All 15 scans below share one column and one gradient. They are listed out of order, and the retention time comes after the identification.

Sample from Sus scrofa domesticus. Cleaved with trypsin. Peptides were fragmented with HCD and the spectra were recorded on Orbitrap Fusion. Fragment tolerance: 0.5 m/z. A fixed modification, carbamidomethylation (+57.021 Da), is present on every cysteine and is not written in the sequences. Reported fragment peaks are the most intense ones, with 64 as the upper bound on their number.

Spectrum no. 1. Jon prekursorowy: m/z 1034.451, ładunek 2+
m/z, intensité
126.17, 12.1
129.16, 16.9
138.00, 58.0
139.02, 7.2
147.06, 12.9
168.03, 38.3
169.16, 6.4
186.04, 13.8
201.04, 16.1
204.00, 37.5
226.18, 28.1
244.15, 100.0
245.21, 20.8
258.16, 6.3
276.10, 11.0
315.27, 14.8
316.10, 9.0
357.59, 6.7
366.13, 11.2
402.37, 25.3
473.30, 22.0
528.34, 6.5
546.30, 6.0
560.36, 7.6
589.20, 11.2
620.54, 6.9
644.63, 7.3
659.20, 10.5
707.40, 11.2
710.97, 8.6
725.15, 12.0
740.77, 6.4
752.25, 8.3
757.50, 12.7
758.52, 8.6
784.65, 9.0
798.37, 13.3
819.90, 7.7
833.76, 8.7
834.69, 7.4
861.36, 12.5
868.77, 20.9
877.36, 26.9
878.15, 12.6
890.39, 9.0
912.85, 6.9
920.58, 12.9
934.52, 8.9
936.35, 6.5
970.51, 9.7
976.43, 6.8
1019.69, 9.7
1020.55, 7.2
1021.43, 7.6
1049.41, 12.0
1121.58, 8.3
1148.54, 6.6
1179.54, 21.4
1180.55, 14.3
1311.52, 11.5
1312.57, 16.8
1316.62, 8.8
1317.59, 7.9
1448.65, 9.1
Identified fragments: 129.16 (y1-H2O) | 147.06 (y1) | 201.04 (b2) | 226.18 (y2-H2O) | 244.15 (y2) | 315.27 (y3) | 402.37 (y4) | 473.30 (y5) | 589.20 (b6) | 620.54 (y6) | 659.20 (y11++) | 740.77 (y12++) | 752.25 (b7) | 757.50 (y7) | 798.37 (b13++) | 833.76 (y14++ or b14++) | 861.36 (a8) | 877.36 (b15++ or y15++) | 912.85 (b16++) | 920.58 (y8) | 934.52 (y16++) | 1019.69 (y9) | 1020.55 (y9 isotope) | 1021.43 (a9) | 1049.41 (b9) | 1148.54 (b10) | 1179.54 (y10) | 1180.55 (y10 isotope) | 1311.52 (b11) | 1316.62 (y11) | 1317.59 (y11 isotope) | 1448.65 (b12)
Peptide matches:
1. AEDSGEYHCVYHFASAPK | high
Retention time: 25.0 min

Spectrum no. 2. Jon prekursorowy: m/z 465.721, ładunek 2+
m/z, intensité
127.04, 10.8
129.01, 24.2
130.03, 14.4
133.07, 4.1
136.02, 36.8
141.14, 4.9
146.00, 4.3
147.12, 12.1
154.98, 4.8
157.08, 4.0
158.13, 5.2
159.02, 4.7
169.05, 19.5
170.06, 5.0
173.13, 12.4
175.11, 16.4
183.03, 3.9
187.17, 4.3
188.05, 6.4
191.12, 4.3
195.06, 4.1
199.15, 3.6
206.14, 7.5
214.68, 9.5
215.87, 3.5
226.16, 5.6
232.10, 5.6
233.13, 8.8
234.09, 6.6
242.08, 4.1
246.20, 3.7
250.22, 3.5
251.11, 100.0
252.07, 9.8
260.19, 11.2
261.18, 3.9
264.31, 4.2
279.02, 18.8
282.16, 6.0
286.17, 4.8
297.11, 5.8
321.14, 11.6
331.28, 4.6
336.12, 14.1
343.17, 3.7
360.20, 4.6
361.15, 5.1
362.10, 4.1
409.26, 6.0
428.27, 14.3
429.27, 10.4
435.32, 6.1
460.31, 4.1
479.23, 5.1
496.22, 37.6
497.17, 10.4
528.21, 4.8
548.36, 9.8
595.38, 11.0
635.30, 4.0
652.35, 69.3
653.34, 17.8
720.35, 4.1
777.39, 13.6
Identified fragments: 136.02 (immonium Y) | 157.08 (y1-H2O) | 158.13 (y1-NH3) | 175.11 (y1) | 251.11 (a2) | 279.02 (b2) | 321.14 (y2-NH3) | 336.12 (b3) | 409.26 (y3) | 435.32 (b4) | 479.23 (y4-NH3) | 496.22 (y4) | 497.17 (y4 isotope) | 595.38 (y5) | 635.30 (y6-NH3) | 652.35 (y6) | 653.34 (y6 isotope)
Peptide matches:
1. DYGVSAYR | high
Retention time: 19.5 min

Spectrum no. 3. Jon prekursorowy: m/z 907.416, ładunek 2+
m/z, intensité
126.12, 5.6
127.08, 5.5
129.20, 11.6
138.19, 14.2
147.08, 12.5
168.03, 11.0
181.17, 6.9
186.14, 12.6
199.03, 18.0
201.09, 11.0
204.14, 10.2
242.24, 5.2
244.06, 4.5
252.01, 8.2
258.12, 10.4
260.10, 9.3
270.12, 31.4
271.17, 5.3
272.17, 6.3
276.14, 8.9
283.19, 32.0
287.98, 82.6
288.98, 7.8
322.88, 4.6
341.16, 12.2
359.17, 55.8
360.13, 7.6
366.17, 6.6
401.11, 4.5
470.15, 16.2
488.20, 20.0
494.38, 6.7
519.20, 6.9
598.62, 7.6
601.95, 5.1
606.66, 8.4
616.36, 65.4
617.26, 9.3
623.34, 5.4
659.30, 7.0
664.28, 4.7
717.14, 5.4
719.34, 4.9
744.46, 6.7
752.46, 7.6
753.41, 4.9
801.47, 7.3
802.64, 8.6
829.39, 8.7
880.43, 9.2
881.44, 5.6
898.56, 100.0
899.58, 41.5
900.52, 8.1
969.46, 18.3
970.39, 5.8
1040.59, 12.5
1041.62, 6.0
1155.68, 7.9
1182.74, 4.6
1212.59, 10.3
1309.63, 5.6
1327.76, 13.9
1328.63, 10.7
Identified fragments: 129.20 (y1-H2O) | 147.08 (y1) | 199.03 (b2-H2O) | 258.12 (y2-H2O) | 260.10 (a3) | 270.12 (b3-H2O) | 276.14 (y2) | 287.98 (b3) | 341.16 (b4-H2O) | 359.17 (b4) | 360.13 (b4 isotope) | 470.15 (b5-H2O) | 488.20 (b5) | 519.20 (y4) | 606.66 (y12++) | 616.36 (y5) | 617.26 (y5 isotope) | 659.30 (b7) | 719.34 (y14-H2O++) | 744.46 (y6) | 801.47 (y7) | 880.43 (y8-H2O) | 969.46 (y9) | 970.39 (y9 isotope) | 1040.59 (y10) | 1041.62 (y10 isotope) | 1155.68 (y11) | 1212.59 (y12) | 1309.63 (y13-NH3)
Peptide matches:
1. (+42.01)-SSAAENGDAAPGKPNEEK | high
Retention time: 8.3 min

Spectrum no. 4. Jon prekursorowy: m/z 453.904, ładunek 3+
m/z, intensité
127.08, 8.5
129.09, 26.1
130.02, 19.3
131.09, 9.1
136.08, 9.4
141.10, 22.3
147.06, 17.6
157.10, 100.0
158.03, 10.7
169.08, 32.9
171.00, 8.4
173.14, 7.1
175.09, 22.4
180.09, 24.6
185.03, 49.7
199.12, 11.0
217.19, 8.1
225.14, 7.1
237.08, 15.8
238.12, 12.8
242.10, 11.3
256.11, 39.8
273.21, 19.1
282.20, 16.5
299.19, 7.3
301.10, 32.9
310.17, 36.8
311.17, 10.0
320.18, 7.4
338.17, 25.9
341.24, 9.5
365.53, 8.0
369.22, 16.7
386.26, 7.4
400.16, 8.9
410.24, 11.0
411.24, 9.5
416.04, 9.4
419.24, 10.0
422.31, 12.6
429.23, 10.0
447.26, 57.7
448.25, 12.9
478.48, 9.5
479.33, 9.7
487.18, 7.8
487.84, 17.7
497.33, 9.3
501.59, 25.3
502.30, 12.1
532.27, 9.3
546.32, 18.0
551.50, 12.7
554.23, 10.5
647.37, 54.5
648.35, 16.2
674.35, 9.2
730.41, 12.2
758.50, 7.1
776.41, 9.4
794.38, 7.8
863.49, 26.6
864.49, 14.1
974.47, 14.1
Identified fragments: 129.09 (y1-H2O) | 136.08 (immonium Y) | 147.06 (y1) | 157.10 (a2) | 185.03 (b2) | 256.11 (b3) | 310.17 (y2) | 341.24 (a4) | 369.22 (b4) | 429.23 (y3-H2O) | 447.26 (y3) | 448.25 (y3 isotope) | 487.18 (y8-H2O++) | 497.33 (b5) | 546.32 (y4) | 647.37 (y5) | 648.35 (y5 isotope) | 758.50 (y6-H2O) | 776.41 (y6) | 863.49 (y7) | 864.49 (y7 isotope) | 974.47 (y8-NH3)
Peptide matches:
1. SPALQSETVHYK | high
Retention time: 16.5 min

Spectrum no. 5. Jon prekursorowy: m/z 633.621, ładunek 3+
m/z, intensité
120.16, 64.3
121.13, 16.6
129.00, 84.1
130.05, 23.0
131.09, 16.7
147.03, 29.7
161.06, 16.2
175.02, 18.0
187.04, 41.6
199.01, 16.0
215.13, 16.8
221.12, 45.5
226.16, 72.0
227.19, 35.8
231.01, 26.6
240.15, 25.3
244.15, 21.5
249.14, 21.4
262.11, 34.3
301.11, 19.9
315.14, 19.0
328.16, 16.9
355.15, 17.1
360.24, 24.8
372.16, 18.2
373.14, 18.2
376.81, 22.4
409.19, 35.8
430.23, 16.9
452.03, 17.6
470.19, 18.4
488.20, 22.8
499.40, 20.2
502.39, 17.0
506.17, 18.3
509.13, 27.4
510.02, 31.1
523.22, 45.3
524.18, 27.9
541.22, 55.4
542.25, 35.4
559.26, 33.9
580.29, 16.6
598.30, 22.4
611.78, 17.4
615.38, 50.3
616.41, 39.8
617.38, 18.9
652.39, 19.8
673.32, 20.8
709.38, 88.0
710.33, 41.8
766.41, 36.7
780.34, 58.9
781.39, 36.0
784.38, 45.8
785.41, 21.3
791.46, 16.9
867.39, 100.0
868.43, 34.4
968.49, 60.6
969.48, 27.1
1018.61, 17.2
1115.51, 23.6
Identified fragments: 120.16 (immonium F) | 147.03 (y1) | 187.04 (b3++) | 240.15 (b2-H2O) | 244.15 (y2-H2O) | 262.11 (y2) | 355.15 (b3-H2O or y6++) | 373.14 (b3) | 409.19 (y3) | 470.19 (b4-H2O) | 488.20 (b4) | 506.17 (y4-NH3) | 523.22 (y4) | 541.22 (b5-H2O) | 559.26 (b5) | 615.38 (b12-H2O++) | 652.39 (y5) | 709.38 (y6) | 710.33 (y6 isotope) | 780.34 (y7) | 781.39 (y7 isotope) | 784.38 (b7) | 785.41 (b7 isotope) | 867.39 (y8) | 868.43 (y8 isotope) | 968.49 (y9) | 969.48 (y9 isotope) | 1115.51 (y10)
Peptide matches:
1. KEDDAPQFTSAGENFDK | high
Retention time: 26.7 min

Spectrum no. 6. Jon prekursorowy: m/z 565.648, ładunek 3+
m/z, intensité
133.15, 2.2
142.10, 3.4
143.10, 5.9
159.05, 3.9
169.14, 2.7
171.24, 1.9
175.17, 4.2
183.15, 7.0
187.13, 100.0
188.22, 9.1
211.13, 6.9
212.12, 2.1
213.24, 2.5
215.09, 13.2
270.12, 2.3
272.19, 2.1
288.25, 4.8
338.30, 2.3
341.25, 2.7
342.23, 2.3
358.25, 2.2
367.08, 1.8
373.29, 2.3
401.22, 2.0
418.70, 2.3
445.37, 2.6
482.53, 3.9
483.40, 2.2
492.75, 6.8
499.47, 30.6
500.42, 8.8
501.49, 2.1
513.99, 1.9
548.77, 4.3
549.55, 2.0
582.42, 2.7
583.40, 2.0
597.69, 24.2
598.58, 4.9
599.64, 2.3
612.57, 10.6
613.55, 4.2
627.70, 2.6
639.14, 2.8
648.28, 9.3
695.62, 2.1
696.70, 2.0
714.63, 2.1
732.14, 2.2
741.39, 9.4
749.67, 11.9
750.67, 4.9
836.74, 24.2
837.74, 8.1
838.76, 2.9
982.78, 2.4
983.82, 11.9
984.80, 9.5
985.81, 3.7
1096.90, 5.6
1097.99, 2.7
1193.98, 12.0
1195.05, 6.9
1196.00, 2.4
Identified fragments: 187.13 (a2) | 215.09 (b2) | 482.53 (y4-NH3) | 492.75 (y8++) | 499.47 (y4) | 500.42 (y4 isotope) | 597.69 (y10++) | 612.57 (y5) | 613.55 (y5 isotope) | 648.28 (y11++) | 741.39 (y13++) | 749.67 (y6) | 750.67 (y6 isotope) | 836.74 (y7) | 837.74 (y7 isotope) | 983.82 (y8) | 984.80 (y8 isotope) | 1096.90 (y9) | 1097.99 (y9 isotope) | 1193.98 (y10) | 1195.05 (y10 isotope)
Peptide matches:
1. TLGETPLFSHLPNLR | high
Retention time: 60.3 min

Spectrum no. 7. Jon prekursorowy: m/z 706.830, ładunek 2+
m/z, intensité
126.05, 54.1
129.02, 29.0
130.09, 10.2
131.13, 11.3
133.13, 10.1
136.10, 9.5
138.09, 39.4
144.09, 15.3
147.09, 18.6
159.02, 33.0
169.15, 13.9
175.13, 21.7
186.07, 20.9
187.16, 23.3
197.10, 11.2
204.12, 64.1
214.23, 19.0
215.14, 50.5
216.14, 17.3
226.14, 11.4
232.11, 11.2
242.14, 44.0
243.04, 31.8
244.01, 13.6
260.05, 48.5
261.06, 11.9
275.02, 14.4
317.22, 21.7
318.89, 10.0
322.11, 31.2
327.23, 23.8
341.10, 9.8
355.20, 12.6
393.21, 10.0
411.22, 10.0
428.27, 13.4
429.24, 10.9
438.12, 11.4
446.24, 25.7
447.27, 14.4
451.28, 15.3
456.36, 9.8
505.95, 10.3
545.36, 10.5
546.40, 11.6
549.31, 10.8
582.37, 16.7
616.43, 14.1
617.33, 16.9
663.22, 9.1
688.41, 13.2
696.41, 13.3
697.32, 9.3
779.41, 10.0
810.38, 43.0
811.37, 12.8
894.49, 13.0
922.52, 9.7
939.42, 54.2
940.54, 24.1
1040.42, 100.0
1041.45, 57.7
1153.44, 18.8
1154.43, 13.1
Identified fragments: 131.13 (a2) | 159.02 (b2) | 175.13 (y1) | 232.11 (a3) | 242.14 (b3-H2O) | 260.05 (b3) | 322.11 (y2) | 355.20 (b4-H2O) | 446.24 (a5) | 451.28 (y3) | 582.37 (y4) | 696.41 (y5) | 810.38 (y6) | 811.37 (y6 isotope) | 939.42 (y7) | 940.54 (y7 isotope) | 1040.42 (y8) | 1041.45 (y8 isotope) | 1153.44 (y9) | 1154.43 (y9 isotope)
Peptide matches:
1. TGTLTENNMEFR | high
Retention time: 29.4 min

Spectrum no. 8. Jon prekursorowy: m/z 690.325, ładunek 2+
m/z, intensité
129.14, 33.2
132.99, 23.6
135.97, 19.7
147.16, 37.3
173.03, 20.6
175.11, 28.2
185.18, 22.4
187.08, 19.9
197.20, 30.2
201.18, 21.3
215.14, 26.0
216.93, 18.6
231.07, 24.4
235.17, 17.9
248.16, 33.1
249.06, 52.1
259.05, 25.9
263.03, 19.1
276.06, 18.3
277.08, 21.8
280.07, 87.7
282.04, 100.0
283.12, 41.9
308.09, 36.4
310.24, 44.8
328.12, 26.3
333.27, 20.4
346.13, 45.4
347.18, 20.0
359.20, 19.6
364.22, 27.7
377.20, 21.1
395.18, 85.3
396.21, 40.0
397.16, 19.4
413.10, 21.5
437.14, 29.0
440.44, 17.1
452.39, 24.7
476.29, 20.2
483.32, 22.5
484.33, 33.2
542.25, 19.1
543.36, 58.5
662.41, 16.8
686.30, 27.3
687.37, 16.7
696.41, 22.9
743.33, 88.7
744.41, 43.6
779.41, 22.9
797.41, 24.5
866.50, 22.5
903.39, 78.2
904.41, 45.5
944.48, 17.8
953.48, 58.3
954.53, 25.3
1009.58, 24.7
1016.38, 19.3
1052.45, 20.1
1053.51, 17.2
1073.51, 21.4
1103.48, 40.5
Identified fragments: 175.11 (y1) | 249.06 (a2) | 259.05 (b2-H2O) | 276.06 (y2) | 277.08 (b2) | 333.27 (y3) | 346.13 (b3-H2O) | 364.22 (b3) | 452.39 (y8++) | 686.30 (y6) | 743.33 (y7) | 744.41 (y7 isotope) | 903.39 (y8) | 904.41 (y8 isotope) | 1016.38 (y9) | 1103.48 (y10)
Peptide matches:
1. EFSLCGPQQGTR | high
Retention time: 28.4 min

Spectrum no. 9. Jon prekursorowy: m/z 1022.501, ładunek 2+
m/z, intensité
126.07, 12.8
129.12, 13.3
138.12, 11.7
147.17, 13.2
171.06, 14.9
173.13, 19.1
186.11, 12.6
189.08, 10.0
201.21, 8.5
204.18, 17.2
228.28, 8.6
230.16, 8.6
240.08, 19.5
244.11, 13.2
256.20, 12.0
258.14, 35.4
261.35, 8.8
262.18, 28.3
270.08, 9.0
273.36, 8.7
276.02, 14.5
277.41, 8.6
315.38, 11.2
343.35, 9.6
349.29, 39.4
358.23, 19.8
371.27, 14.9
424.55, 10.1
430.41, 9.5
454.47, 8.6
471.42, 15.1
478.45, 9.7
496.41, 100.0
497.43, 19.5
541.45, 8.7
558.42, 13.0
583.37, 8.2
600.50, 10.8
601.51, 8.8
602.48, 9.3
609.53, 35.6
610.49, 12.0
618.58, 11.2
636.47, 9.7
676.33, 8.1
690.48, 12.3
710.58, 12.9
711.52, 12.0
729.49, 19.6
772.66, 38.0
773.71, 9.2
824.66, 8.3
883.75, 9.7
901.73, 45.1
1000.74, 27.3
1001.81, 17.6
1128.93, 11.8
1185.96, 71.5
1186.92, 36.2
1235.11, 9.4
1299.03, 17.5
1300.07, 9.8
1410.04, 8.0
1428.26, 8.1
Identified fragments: 147.17 (y1) | 189.08 (b2) | 258.14 (b3-H2O) | 262.18 (y2) | 349.29 (y3) | 371.27 (b4-H2O) | 478.45 (y4-H2O) | 496.41 (y4) | 497.43 (y4 isotope) | 600.50 (b6-H2O) | 609.53 (y5) | 610.49 (y5 isotope) | 618.58 (b6) | 729.49 (b7-NH3) | 772.66 (y6) | 773.71 (y6 isotope) | 901.73 (y7) | 1000.74 (y8) | 1001.81 (y8 isotope) | 1128.93 (y9) | 1185.96 (y10) | 1186.92 (y10 isotope) | 1299.03 (y11) | 1300.07 (y11 isotope)
Peptide matches:
1. STSLNDQLGQVEYIFSDK | high
Retention time: 65.3 min

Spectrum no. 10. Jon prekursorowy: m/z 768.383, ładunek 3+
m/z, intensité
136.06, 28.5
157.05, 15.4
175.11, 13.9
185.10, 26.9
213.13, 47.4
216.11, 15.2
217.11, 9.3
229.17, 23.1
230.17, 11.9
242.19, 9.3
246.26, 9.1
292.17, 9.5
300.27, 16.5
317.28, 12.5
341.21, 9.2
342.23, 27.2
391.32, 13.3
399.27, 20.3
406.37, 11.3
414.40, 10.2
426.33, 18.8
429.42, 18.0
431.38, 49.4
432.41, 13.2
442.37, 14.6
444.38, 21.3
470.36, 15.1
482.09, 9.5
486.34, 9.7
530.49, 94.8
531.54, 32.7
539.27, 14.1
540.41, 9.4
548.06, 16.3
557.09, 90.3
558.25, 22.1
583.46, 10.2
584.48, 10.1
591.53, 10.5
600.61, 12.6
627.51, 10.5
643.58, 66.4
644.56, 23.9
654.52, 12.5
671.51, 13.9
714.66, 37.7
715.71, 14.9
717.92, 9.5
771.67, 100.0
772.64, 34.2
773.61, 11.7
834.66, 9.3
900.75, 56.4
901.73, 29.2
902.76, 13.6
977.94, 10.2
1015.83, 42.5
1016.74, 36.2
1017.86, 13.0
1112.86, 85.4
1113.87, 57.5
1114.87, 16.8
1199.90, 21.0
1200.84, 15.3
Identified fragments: 246.26 (y2) | 300.27 (y3-NH3) | 317.28 (y3) | 414.40 (y4-NH3) | 426.33 (b4-H2O) | 431.38 (y4) | 432.41 (y4 isotope) | 444.38 (b4) | 530.49 (y5) | 531.54 (y5 isotope) | 557.09 (y11++) | 600.61 (y12++) | 643.58 (y6) | 644.56 (y6 isotope) | 654.52 (b6-NH3) | 671.51 (b6 or y14++) | 714.66 (y7) | 715.71 (y7 isotope) | 771.67 (y8) | 772.64 (y8 isotope) | 834.66 (b7) | 900.75 (y9) | 901.73 (y9 isotope) | 1015.83 (y10) | 1112.86 (y11) | 1113.87 (y11 isotope) | 1199.90 (y12) | 1200.84 (y12 isotope)
Peptide matches:
1. LDSQLNYQAASPDEGALVNAAR | high
Retention time: 45.2 min

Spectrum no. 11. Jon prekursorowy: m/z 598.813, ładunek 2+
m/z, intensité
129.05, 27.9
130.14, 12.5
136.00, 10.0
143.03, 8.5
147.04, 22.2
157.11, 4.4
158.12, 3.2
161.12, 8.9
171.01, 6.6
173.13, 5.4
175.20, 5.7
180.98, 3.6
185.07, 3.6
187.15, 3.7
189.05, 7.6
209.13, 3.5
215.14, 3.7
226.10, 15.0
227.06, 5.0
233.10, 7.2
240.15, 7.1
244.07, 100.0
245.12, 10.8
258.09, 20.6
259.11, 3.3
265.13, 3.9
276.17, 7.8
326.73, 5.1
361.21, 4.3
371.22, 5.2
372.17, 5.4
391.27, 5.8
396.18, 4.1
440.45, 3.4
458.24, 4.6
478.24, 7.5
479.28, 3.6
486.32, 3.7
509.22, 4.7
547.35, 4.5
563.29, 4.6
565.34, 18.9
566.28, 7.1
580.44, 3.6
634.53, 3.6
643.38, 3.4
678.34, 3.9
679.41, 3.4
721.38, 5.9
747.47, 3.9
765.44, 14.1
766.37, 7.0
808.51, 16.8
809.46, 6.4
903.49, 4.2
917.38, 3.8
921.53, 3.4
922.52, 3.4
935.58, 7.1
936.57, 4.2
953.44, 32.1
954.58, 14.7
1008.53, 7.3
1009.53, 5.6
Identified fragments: 129.05 (y1-H2O) | 147.04 (y1) | 161.12 (a2) | 171.01 (b2-H2O) | 189.05 (b2) | 226.10 (y2-H2O) | 244.07 (y2) | 258.09 (b3-H2O) | 276.17 (b3) | 371.22 (b4-H2O) | 458.24 (b5-H2O) | 563.29 (b6) | 721.38 (y6) | 808.51 (y7) | 809.46 (y7 isotope) | 903.49 (y8-H2O) | 921.53 (y8) | 935.58 (b9-H2O) | 953.44 (b9) | 954.58 (b9 isotope) | 1008.53 (y9) | 1009.53 (y9 isotope)
Peptide matches:
1. STSISSFKDPK | high
Retention time: 15.4 min

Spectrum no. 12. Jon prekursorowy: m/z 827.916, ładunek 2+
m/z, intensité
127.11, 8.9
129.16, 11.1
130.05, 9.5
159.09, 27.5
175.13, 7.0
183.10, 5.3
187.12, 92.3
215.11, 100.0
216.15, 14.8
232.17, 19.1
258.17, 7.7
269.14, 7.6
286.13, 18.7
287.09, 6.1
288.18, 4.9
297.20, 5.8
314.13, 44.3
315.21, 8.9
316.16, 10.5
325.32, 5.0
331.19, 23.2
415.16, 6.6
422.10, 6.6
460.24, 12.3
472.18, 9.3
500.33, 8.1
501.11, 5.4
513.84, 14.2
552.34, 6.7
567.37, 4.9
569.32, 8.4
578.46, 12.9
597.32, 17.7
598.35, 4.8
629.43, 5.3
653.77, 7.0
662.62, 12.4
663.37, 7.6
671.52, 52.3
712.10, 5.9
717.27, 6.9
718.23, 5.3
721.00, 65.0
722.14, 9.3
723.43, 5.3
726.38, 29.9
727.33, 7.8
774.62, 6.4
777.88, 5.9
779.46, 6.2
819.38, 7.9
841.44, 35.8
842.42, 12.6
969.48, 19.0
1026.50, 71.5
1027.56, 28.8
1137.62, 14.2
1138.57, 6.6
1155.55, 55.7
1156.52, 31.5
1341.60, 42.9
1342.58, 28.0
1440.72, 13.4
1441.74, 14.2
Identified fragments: 159.09 (immonium W) | 175.13 (y1) | 187.12 (a2) | 215.11 (b2) | 232.17 (y2) | 286.13 (a3) | 297.20 (b3-NH3) | 314.13 (b3) | 331.19 (y3) | 460.24 (y4) | 500.33 (b4) | 513.84 (y9++) | 569.32 (y10-H2O++) | 578.46 (y10++) | 597.32 (y5) | 598.35 (y5 isotope) | 629.43 (b5) | 671.52 (y11++) | 721.00 (y12++) | 726.38 (y6) | 727.33 (y6 isotope) | 777.88 (y13++) | 841.44 (y7) | 842.42 (y7 isotope) | 969.48 (y8) | 1026.50 (y9) | 1027.56 (y9 isotope) | 1137.62 (y10-H2O) | 1155.55 (y10) | 1156.52 (y10 isotope) | 1341.60 (y11) | 1342.58 (y11 isotope) | 1440.72 (y12) | 1441.74 (y12 isotope)
Peptide matches:
1. TIVWEGKDEHEVGR | high
Retention time: 19.1 min

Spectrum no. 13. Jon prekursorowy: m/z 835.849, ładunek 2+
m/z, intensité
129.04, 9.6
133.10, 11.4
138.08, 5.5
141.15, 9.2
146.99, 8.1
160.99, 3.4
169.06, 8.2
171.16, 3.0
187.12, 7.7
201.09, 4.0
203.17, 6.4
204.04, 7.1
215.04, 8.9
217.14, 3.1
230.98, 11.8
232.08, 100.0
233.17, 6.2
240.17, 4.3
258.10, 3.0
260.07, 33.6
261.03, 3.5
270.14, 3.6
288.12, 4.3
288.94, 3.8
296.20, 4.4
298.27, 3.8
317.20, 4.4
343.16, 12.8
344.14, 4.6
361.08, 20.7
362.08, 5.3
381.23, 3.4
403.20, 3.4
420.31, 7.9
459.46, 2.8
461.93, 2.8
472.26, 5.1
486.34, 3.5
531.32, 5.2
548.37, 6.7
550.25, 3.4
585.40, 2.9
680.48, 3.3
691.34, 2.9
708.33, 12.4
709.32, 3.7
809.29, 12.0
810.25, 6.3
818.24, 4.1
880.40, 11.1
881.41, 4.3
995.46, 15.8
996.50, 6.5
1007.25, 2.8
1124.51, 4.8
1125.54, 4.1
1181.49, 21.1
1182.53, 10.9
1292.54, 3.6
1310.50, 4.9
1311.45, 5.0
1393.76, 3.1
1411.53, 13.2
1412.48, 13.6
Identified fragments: 129.04 (y1-H2O) | 133.10 (a1) | 146.99 (y1) | 232.08 (a2) | 260.07 (b2 or y2) | 343.16 (b3-H2O) | 361.08 (b3) | 362.08 (b3 isotope) | 403.20 (y3-NH3) | 420.31 (y3) | 472.26 (b4-H2O) | 531.32 (y4-NH3) | 548.37 (y4) | 691.34 (y5-NH3) | 708.33 (y5) | 709.32 (y5 isotope) | 809.29 (y6) | 810.25 (y6 isotope) | 880.40 (y7) | 881.41 (y7 isotope) | 995.46 (y8) | 996.50 (y8 isotope) | 1124.51 (y9) | 1125.54 (y9 isotope) | 1181.49 (y10) | 1182.53 (y10 isotope) | 1292.54 (y11-H2O) | 1310.50 (y11) | 1311.45 (y11 isotope) | 1411.53 (b12 or y12)
Peptide matches:
1. CVTEGEDATCQCLK | high
Retention time: 16.7 min

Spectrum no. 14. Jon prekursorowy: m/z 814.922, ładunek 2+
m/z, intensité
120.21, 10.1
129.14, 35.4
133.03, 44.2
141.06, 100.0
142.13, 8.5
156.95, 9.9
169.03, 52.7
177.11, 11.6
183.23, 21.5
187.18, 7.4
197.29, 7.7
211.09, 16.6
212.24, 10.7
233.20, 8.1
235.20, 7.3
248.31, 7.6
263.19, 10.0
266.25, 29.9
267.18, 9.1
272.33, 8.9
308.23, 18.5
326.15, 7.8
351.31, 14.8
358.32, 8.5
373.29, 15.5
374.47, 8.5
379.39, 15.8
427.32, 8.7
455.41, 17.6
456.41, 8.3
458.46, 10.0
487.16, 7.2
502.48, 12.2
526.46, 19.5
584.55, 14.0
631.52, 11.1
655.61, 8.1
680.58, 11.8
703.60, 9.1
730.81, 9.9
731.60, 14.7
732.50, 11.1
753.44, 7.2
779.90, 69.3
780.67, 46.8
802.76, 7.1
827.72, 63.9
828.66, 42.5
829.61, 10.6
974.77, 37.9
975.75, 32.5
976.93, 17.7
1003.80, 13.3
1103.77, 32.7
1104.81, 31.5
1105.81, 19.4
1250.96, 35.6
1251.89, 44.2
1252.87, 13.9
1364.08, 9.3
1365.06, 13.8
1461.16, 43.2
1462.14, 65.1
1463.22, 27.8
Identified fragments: 120.21 (immonium F) | 169.03 (b2) | 248.31 (b3-H2O) | 266.25 (b3) | 272.33 (y2) | 373.29 (y3) | 379.39 (b4) | 502.48 (y4) | 526.46 (b5) | 631.52 (y5) | 655.61 (b6) | 779.90 (y13++) | 802.76 (b7) | 827.72 (y7) | 828.66 (y7 isotope) | 974.77 (y8) | 1103.77 (y9) | 1250.96 (y10) | 1364.08 (y11) | 1461.16 (y12)
Peptide matches:
1. APPLFEFPVEETPR | high
Retention time: 64.4 min

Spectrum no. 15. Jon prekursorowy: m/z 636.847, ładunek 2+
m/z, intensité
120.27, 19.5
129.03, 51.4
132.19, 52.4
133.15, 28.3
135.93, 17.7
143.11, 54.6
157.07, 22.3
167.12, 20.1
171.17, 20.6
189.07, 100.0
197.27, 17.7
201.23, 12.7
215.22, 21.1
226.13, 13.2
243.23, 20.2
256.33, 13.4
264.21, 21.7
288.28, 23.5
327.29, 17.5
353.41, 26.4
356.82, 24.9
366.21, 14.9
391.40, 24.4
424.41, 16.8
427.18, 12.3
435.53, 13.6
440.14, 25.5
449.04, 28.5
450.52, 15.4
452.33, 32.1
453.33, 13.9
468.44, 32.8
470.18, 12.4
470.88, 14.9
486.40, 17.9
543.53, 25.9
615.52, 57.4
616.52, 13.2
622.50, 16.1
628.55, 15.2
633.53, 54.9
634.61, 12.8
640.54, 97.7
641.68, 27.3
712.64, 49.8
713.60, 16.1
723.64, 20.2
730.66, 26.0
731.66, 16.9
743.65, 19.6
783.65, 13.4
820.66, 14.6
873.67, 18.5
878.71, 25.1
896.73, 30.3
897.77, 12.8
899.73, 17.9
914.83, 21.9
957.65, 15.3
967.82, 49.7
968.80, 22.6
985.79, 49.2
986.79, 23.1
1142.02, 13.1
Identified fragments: 120.27 (immonium F) | 132.19 (y1) | 189.07 (y2) | 215.22 (a2) | 243.23 (b2) | 288.28 (y3) | 353.41 (b3-H2O) | 468.44 (b4-H2O) | 486.40 (b4) | 543.53 (y6) | 615.52 (b5-H2O) | 622.50 (y7-H2O) | 633.53 (b5) | 634.61 (b5 isotope) | 640.54 (y7) | 641.68 (y7 isotope) | 730.66 (b6) | 914.83 (b8) | 985.79 (b9) | 986.79 (b9 isotope)
Peptide matches:
1. ELKDFPPSAVGL | high
Retention time: 56.1 min